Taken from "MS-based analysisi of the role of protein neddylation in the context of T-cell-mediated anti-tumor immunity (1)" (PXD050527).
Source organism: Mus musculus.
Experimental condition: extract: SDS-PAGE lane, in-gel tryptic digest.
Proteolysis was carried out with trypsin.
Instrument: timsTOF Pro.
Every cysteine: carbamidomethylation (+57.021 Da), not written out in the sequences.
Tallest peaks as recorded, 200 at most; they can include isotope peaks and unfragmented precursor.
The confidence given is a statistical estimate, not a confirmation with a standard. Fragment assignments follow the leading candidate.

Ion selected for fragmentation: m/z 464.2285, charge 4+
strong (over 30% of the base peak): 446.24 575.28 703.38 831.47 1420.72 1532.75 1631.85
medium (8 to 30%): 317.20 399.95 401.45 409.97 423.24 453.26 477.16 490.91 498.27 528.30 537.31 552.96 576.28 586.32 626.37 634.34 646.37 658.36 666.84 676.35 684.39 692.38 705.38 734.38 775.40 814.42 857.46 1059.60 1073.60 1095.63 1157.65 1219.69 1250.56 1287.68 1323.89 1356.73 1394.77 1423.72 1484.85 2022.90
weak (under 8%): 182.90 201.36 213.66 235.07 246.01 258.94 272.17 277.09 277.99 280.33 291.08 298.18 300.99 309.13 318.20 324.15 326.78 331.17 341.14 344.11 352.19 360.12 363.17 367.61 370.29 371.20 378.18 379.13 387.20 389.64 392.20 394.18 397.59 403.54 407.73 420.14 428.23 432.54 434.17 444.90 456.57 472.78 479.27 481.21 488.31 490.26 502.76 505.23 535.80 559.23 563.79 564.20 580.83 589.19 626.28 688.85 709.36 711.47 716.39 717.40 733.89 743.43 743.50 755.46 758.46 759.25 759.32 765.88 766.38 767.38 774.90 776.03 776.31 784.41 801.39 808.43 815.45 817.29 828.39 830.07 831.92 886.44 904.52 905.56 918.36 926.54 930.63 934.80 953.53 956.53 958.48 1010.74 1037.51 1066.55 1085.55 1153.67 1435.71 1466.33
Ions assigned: y(3) +AAR = 317.20; y(4) +E = 446.24; y(5) +E = 575.28; y(6) +K = 703.38; y(6)(2+) = 352.19; y(7) +K = 831.47; y(8)(2+) +L = 472.78; y(9) +E = 1073.60; y(9)(2+) = 537.31; y(12) +AEM(ox) = 1420.72; y(13)(2+) +Q = 774.90; b(4) = 434.17; y(4)-H2O = 428.23; y(7)-NH3(2+) = 407.73; y(8)-H2O = 926.54; y(9)-H2O(2+) = 528.30; y(12)-CH4SO = 1356.73; y(13)-H2O(2+) = 765.88; y(13)-NH3(2+) = 766.38; y(5) 13C = 576.28
Leading candidate: ASM(ox)QAEM(ox)ELKKEEAAR (firm)
PTMs: oxidation on M3 and oxidation on M7; Calculated monoisotopic mass: 1852.8659 Da; Explained intensity: 34%; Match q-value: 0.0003; From protein: Differentially expressed in FDCP 6 (Def6, Q8C2K1); Organism: Mus musculus; Observed mass: 1852.885 Da; Order taken from the database: A1-M3, A5-M7, A14-R16